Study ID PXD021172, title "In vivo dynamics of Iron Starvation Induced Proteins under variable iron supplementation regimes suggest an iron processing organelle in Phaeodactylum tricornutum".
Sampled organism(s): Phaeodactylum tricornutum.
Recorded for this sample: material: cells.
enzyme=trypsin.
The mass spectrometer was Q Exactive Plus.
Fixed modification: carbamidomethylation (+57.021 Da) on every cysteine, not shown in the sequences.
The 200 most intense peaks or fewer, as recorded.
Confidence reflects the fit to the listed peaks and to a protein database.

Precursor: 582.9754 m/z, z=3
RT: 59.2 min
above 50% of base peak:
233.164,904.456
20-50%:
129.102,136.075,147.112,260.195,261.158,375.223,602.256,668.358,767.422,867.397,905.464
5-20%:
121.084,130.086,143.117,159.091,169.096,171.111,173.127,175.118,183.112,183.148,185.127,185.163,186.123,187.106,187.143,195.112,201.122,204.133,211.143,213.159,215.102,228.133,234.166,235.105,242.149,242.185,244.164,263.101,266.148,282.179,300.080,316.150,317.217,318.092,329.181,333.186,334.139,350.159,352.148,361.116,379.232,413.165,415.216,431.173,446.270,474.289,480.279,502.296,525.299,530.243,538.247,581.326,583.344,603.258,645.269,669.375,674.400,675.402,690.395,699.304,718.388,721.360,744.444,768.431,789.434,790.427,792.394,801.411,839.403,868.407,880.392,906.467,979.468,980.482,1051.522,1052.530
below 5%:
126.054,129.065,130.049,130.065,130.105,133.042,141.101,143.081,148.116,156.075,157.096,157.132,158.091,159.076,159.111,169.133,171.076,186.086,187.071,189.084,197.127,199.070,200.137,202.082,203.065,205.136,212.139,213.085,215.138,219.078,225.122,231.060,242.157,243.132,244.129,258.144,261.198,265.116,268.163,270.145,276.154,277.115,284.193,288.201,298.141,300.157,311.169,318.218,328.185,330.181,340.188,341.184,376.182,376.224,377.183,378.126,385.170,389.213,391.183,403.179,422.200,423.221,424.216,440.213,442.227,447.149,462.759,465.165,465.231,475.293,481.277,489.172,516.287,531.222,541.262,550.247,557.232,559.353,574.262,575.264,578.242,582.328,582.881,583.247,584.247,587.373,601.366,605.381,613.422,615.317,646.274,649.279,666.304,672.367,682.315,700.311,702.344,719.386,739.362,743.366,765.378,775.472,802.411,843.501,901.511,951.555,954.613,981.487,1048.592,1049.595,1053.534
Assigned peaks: y1 +K at 147.112, y2 +G at 204.133, y3 +L at 317.217, y3(2+) at 159.111, y4 +Y at 480.279, y5 +T at 581.326, y6 +S at 668.358, y7 +V at 767.422, y10 +PAI at 1048.592, b2 +LG at 171.111, b3 +A at 242.149, b5 +CE at 531.222, b6 +A at 602.256, b7 +P at 699.304, b9 +PA at 867.397, b10 +I at 980.482, y1-18 at 129.102, y1-17 at 130.086, y2-18 at 186.123, y2-17 at 187.106, y10-17(2+) at 516.287, a2 at 143.117, a6 at 574.262, a9 at 839.403, int. APP at 266.148, int. PAI at 282.179, int. AIV at 284.193, int. EAP at 298.141, int. STY-18 at 334.139, int. STY at 352.148, int. ACE at 361.116, int. PPAI at 379.232, int. STYL at 465.231, imm. C(cam) at 133.042, imm. Y at 136.075, y1 M+1 at 148.116, y2 M+1 at 205.136, y3 M+1 at 318.218, a6 M+1 at 575.264, y5 M+1 at 582.328, b6 M+1 at 603.258, b7 M+1 at 700.311, y7 M+1 at 768.431, b9 M+1 at 868.407, b10 M+1 at 981.487, y10 M+1 at 1049.595
Interpretation: LGACEAPPAIVSTYLGK, 0.99
Elemental formula: C78H127N19O24S; Calculated mass: 1745.9022 Da; Share of listed intensity explained: 30%; Cleavages seen: 13 of 16; Organism: Phaeodactylum tricornutum; Order taken from the database: L1-G2, C4-E5, P8-A9